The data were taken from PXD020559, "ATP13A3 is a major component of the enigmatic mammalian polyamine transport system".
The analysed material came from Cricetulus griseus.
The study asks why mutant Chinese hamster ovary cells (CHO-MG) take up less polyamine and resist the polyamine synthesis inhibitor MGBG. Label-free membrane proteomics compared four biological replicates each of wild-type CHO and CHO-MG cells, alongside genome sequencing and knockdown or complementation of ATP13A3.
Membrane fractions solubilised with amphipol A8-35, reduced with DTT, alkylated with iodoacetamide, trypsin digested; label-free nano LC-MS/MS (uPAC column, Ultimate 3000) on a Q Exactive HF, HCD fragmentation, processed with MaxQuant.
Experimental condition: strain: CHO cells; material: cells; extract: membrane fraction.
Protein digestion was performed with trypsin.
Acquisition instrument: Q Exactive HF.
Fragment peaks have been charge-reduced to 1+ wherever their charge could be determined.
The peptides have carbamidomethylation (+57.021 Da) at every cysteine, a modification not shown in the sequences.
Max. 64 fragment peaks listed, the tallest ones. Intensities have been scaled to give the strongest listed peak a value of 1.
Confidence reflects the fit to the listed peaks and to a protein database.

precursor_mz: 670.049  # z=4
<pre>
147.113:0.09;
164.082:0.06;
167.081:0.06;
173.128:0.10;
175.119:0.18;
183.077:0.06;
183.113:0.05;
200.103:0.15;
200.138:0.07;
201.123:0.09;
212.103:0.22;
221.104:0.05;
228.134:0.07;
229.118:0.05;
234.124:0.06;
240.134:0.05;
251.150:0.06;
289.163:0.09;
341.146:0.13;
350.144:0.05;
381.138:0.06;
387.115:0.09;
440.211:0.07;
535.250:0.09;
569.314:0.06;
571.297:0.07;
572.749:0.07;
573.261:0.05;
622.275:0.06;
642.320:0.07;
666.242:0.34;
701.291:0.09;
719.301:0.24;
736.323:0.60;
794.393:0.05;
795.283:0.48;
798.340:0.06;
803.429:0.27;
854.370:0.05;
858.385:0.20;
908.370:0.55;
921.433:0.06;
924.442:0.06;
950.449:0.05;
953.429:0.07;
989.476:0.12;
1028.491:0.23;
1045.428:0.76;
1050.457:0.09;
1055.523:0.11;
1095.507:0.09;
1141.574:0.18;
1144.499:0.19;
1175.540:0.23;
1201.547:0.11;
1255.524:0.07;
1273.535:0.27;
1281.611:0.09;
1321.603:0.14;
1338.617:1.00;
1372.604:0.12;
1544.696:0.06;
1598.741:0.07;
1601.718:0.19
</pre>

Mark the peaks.
ion	m/z
y1	175.12
y3	289.16
y6	666.24
y7	795.28
y8	908.37
y9	1045.43
y10	1144.50
y10 2+	572.75
y11	1273.54
y12	1372.60
y14	1544.70
y15	1601.72
b5	535.25
b6	622.28
b7	736.32
y11-H2O	1255.52
b7-NH3	719.30
TV-CO internal	173.13
TV-H2O internal	183.11
TV internal	201.12
NP internal	212.10
VE internal	229.12
HL internal	251.15
PNE internal	341.15

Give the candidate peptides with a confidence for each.
KGEGYSNPNEGATVEVHLEGCCGGR, confident, 99%

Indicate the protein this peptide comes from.
peptidylprolyl isomerase (H671_1g3255, A0A061II56), residues 180 to 204 (other genes whose proteins hold it: 1).

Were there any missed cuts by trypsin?
The count is 1, after K1.

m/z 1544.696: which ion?
m/z 1544.696 is due to y14, that is, the last 14 residues (ATVEVHLEGCCGGR), charge 1+.